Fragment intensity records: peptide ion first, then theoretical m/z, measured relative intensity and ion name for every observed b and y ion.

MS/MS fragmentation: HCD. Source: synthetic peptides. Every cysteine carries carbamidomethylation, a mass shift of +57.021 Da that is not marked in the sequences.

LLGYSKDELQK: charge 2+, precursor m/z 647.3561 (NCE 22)
147.113 : 0.17 = y1, 227.175 : 0.28 = b2, 275.171 : 0.06 = y2, 284.197 : 0.11 = b3, 388.255 : 0.06 = y3,
505.761 : 0.08 = y8^2+, 517.298 : 0.12 = y4, 534.272 : 1.00 = y9^2+, 590.814 : 0.44 = y10^2+, 632.325 : 0.11 = y5,
760.420 : 0.08 = y6, 777.414 : 0.06 = b7, 847.452 : 0.29 = y7, 906.457 : 0.09 = b8, 1010.515 : 0.09 = y8,
1019.541 : 0.12 = b9, 1067.537 : 0.69 = y9, 1147.599 : 0.21 = b10

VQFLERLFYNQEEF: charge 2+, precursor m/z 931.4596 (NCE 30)
166.086 : 0.49 = y1, 228.134 : 1.00 = b2, 295.129 : 0.13 = y2, 375.203 : 0.34 = b3, 424.171 : 0.07 = y3,
552.230 : 0.06 = y4, 666.273 : 0.06 = y5, 719.878 : 0.12 = b11^2+, 773.430 : 0.35 = b6, 784.399 : 0.10 = b12^2+,
886.515 : 0.36 = b7, 1033.583 : 0.79 = b8, 1196.646 : 0.53 = b9, 1310.689 : 0.36 = b10, 1374.632 : 0.09 = y10,
1438.748 : 0.15 = b11, 1567.790 : 0.14 = b12, 1634.785 : 0.15 = y12

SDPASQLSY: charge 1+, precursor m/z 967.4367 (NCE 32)
182.081 : 0.13 = y1, 269.113 : 0.33 = y2, 300.119 : 0.49 = b3, 371.156 : 0.75 = b4, 382.197 : 0.18 = y3,
458.188 : 0.48 = b5, 586.247 : 0.72 = b6, 699.331 : 1.00 = b7, 765.378 : 0.65 = y7, 786.363 : 0.27 = b8

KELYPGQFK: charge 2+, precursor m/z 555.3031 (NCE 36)
147.113 : 0.09 = y1, 240.134 : 0.17 = y4^2+, 258.145 : 0.07 = b2, 288.661 : 0.02 = y5^2+, 294.181 : 0.16 = y2,
371.229 : 0.05 = b3, 479.261 : 0.09 = y4, 534.292 : 0.11 = b4, 576.314 : 1.00 = y5, 688.366 : 0.03 = b6,
739.377 : 0.26 = y6, 816.425 : 0.04 = b7, 852.461 : 0.13 = y7, 963.493 : 0.05 = b8, 981.504 : 0.14 = y8

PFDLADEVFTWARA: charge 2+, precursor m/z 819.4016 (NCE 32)
245.128 : 0.17 = b2, 246.156 : 0.04 = y2, 317.193 : 0.07 = y3, 360.155 : 1.00 = b3, 473.239 : 0.14 = b4,
503.272 : 0.08 = y4, 544.277 : 0.05 = b5, 604.320 : 0.10 = y5, 659.304 : 0.05 = b6, 751.389 : 0.22 = y6,
788.346 : 0.03 = b7, 850.457 : 0.16 = y7, 887.415 : 0.01 = b8, 979.500 : 0.20 = y8, 1094.526 : 0.32 = y9,
1165.564 : 0.34 = y10, 1278.648 : 0.13 = y11, 1393.675 : 0.24 = y12, 1540.743 : 0.09 = y13

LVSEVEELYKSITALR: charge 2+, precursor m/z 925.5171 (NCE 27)
175.119 : 0.17 = y1, 213.160 : 0.17 = b2, 288.203 : 0.05 = y2, 300.192 : 0.04 = b3, 359.240 : 0.08 = y3,
429.234 : 0.26 = b4, 460.288 : 0.18 = y4, 528.303 : 0.13 = b5, 573.372 : 0.11 = y5, 597.348 : 0.06 = y10^2+,
639.335 : 0.05 = b11^2+, 657.345 : 0.09 = b6, 660.404 : 0.48 = y6, 661.869 : 0.11 = y11^2+, 711.404 : 0.20 = y12^2+,
775.925 : 0.10 = y13^2+, 786.388 : 0.19 = b7, 788.499 : 0.36 = y7, 819.441 : 1.00 = y14^2+, 868.975 : 0.12 = y15^2+,
899.472 : 0.09 = b8, 951.562 : 0.66 = y8, 1062.535 : 0.07 = b9, 1064.646 : 0.36 = y9, 1190.630 : 0.03 = b10,
1193.689 : 0.31 = y10, 1277.662 : 0.06 = b11, 1322.731 : 0.47 = y11, 1390.746 : 0.04 = b12, 1421.800 : 0.15 = y12,
1550.842 : 0.04 = y13, 1637.875 : 0.19 = y14, 1675.915 : 0.04 = b15

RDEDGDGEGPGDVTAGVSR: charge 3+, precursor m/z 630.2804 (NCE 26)
175.119 : 0.02 = y1, 262.151 : 0.12 = y2, 295.666 : 0.04 = y6^2+, 344.630 : 0.02 = b6^2+, 345.201 : 0.02 = y7^2+,
361.219 : 0.04 = y3, 373.141 : 0.01 = b7^2+, 401.178 : 0.03 = b3, 418.241 : 0.35 = y4, 437.662 : 0.03 = b8^2+,
466.173 : 0.04 = b9^2+, 479.751 : 0.72 = y10^2+, 489.278 : 0.35 = y5, 508.262 : 0.42 = y11^2+, 514.699 : 0.02 = b10^2+,
516.205 : 0.09 = b4, 543.210 : 0.03 = b11^2+, 572.783 : 0.01 = y12^2+, 573.226 : 0.04 = b5, 590.326 : 1.00 = y6,
600.724 : 0.19 = b12^2+, 650.258 : 0.07 = b13^2+, 688.253 : 0.20 = b6, 689.394 : 0.29 = y7, 700.782 : 0.10 = b14^2+,
736.300 : 0.01 = b15^2+, 745.275 : 0.17 = b7, 764.811 : 0.02 = b16^2+, 804.421 : 0.15 = y8, 861.442 : 0.18 = y9,
874.317 : 0.62 = b8, 931.339 : 0.62 = b9, 958.495 : 0.17 = y10, 1015.517 : 0.09 = y11, 1085.413 : 0.03 = b11,
1200.440 : 0.18 = b12, 1299.508 : 0.05 = b13

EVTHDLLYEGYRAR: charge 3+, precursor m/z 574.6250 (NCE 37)
175.119 : 0.15 = y1, 229.118 : 0.18 = b2, 246.156 : 0.05 = y2, 311.675 : 0.25 = y5^2+, 376.196 : 0.02 = y6^2+,
457.728 : 0.14 = y7^2+, 467.225 : 0.07 = b4, 514.270 : 0.21 = y8^2+, 570.812 : 0.66 = y9^2+, 582.252 : 0.03 = b5,
622.342 : 0.09 = y5, 628.325 : 1.00 = y10^2+, 695.336 : 0.03 = b6, 696.855 : 0.32 = y11^2+, 738.859 : 0.04 = b12^2+,
747.378 : 0.35 = y12^2+, 751.385 : 0.06 = y6, 774.378 : 0.01 = b13^2+, 796.913 : 0.01 = y13^2+, 808.420 : 0.02 = b7,
914.448 : 0.09 = y7, 1027.532 : 0.03 = y8, 1100.526 : 0.02 = b9, 1140.616 : 0.02 = y9, 1255.643 : 0.02 = y10

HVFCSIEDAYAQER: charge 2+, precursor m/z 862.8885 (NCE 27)
175.119 : 0.05 = y1, 237.135 : 1.00 = b2, 304.162 : 0.02 = y2, 384.203 : 0.14 = b3, 432.220 : 0.02 = y3,
503.257 : 0.07 = y4, 544.234 : 0.08 = b4, 631.266 : 0.05 = b5, 666.321 : 0.07 = y5, 737.358 : 0.23 = y6,
744.350 : 0.05 = b6, 794.359 : 0.01 = y13^2+, 852.385 : 0.12 = y7, 873.392 : 0.05 = b7, 981.427 : 0.15 = y8,
988.419 : 0.06 = b8, 1059.456 : 0.04 = b9, 1094.511 : 0.08 = y9, 1181.543 : 0.16 = y10, 1222.520 : 0.03 = b10,
1293.557 : 0.02 = b11, 1341.574 : 0.21 = y11, 1488.642 : 0.81 = y12, 1587.711 : 0.08 = y13